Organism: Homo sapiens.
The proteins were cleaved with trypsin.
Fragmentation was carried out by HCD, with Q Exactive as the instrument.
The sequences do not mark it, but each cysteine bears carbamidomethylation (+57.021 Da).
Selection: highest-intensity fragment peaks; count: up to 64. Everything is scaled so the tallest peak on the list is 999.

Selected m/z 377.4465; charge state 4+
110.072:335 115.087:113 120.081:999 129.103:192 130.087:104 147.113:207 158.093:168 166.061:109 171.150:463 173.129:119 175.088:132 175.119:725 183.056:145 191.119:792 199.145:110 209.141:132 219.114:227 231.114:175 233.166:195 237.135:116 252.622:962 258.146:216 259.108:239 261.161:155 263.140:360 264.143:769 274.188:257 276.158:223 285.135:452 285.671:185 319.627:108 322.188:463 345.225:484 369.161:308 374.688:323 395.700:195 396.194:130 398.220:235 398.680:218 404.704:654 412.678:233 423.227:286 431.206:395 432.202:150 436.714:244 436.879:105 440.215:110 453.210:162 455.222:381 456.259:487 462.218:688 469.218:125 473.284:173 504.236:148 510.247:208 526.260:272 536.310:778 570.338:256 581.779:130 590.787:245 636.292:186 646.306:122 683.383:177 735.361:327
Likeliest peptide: VVQGSLDSLPQAVR with a calcium ion in place of two protons (+37.947 Da) (unlocalised) (good)
From protein: Phosphoenolpyruvate carboxykinase, cytosolic [GTP] (PCK1, P35558)
Position in protein: 15-28
Organism: Homo sapiens
Observed mass: 1505.757 Da
Matched peaks: y1-NH3 = 158.09; a2 = 171.15; y1 = 175.12; b2 = 199.15; int. GSL = 258.15; y2 = 274.19; y5²⁺ = 285.67; y3 = 345.23; y8-H2O²⁺ = 453.21; y4-NH3 = 456.26; y8²⁺ = 462.22; y4 = 473.28; y9-NH3²⁺ = 510.25; y5 = 570.34; y11-H2O²⁺ = 581.78; y11²⁺ = 590.79; y12-NH3²⁺ = 646.31